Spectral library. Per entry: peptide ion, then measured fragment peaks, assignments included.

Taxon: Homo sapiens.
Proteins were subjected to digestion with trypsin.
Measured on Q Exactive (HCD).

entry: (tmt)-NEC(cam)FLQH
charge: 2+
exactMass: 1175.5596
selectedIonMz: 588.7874
peakList:
  101.0711: 0.07  # imm Q
  110.0714: 0.56  # imm H
  116.0166: 0.05
  120.0809: 0.27  # imm F
  133.0431: 0.04  # imm C(cam)
  156.0769: 1.00  # y_1
  166.0613: 0.01
  175.1191: 0.02
  176.0821: 0.02
  176.1599: 0.01
  178.1883: 0.07
  220.1196: 0.05
  221.1036: 0.11
  228.1267: 0.01
  230.1705: 0.13  # cleaved tag
  233.1651: 0.02  # int. FL-28
  236.6400: 0.01
  237.1320: 0.02
  242.1502: 0.02  # int. LQ
  245.6453: 0.04
  246.1275: 0.05
  247.1971: 0.02
  248.1145: 0.12
  248.1812: 0.05
  249.0986: 0.28
  261.1603: 0.01  # int. FL
  266.1252: 0.11  # y_2-18
  267.1092: 0.31  # y_2-17
  271.6427: 0.06
  274.1223: 0.02
  280.1119: 0.02  # int. C(cam)F-28
  284.1359: 0.03  # y_2
  290.0809: 0.01  # int. EC(cam)
  308.1070: 0.02  # int. C(cam)F
  316.2188: 0.03  # a_1
  317.1475: 0.03
  344.2138: 0.14  # b_1
  362.1827: 0.01
  376.2766: 0.01
  397.2200: 0.02  # y_3
  433.2984: 0.01
  437.1502: 0.01  # int. EC(cam)F
  445.2617: 0.08  # a_2
  473.2567: 0.30  # b_2
  490.2833: 0.11
  542.2783: 0.18
  562.3416: 0.01
  578.3546: 0.01
  580.2752: 0.03  # prec-17^2
  605.2928: 0.20  # a_3
  616.2610: 0.02  # b_3-17
  632.2848: 0.01
  633.2879: 0.90  # b_3
  661.3519: 0.03
  689.3475: 0.09
  691.3846: 0.02
  735.3347: 0.02
  752.3613: 0.55  # a_4
  762.3466: 0.01  # b_4-18
  763.3303: 0.02  # b_4-17
  779.3680: 0.02
  780.3563: 0.88  # b_4
  790.4530: 0.02
  849.4520: 0.01
  865.4457: 0.21  # a_5
  876.4147: 0.01  # b_5-17
  892.4551: 0.01
  893.4407: 0.35  # b_5
  910.4673: 0.13
  993.5041: 0.06  # a_6
  994.4891: 0.01
  1021.4988: 0.11  # b_6
  1022.4831: 0.03
Estimated confidence: 0.99